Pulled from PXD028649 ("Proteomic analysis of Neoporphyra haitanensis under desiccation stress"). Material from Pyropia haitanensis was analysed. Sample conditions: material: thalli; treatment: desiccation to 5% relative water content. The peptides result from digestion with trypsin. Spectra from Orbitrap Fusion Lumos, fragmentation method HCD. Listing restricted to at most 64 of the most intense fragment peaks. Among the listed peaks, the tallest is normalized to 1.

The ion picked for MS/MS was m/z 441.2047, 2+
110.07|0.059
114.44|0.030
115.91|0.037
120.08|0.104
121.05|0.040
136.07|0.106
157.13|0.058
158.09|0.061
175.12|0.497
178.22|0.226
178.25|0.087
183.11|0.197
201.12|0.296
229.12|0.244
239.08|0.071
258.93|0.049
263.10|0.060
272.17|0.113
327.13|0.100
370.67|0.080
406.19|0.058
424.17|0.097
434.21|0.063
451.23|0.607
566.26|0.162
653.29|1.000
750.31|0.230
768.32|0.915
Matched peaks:
175.12 → y1
451.23 → y3
566.26 → y4
653.29 → y5
768.32 → y6
229.12 → b2
158.09 → y1-NH3
434.21 → y3-NH3
750.31 → y6-H2O
201.12 → a2
120.08 → Imm-F
Peptide call: LDSDFER (0.99)
Modifications: none | Theoretical neutral mass: 880.3927 Da | Explained intensity: 74% | Protein match: Uncharacterized protein (I4F81_002466, A0ACC3BQH7) | Neutral mass: 880.395 Da | Order not shown by the fragments: F5-E6